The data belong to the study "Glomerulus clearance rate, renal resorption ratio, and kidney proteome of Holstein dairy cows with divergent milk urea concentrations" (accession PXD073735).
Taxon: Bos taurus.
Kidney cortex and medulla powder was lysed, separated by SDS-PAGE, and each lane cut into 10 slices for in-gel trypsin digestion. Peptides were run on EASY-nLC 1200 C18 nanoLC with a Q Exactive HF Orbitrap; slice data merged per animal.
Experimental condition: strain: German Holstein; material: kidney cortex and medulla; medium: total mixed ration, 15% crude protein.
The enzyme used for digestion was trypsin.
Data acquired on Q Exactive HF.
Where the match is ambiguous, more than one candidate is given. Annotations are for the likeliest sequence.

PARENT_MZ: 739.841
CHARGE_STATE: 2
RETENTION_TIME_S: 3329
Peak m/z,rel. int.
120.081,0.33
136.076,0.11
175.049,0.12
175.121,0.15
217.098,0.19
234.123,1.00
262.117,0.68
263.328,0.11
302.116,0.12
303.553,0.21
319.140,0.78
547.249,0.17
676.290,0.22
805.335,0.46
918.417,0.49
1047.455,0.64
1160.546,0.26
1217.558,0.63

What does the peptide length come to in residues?
The peptide has 12 residues.

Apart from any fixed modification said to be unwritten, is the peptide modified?
Modifications to report: none.

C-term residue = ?
Arginine, written R.

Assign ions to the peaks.
- 175.12: y1
- 547.25: y4
- 676.29: y5
- 805.34: y6
- 918.42: y7
- 1047.46: y8
- 1160.55: y9
- 1217.56: y10
- 262.12: b2
- 319.14: b3
- 302.12: b3-17
- 234.12: a2
- 120.08: imm(F)

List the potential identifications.
NFGLELEENEER (near certain)

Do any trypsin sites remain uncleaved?
None present.

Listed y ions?
y1, y4, y5, y6, y7, y8, y9 and y10.

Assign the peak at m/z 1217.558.
m/z 1217.558 = y10; the last 10 residues (GLELEENEER), charge 1+.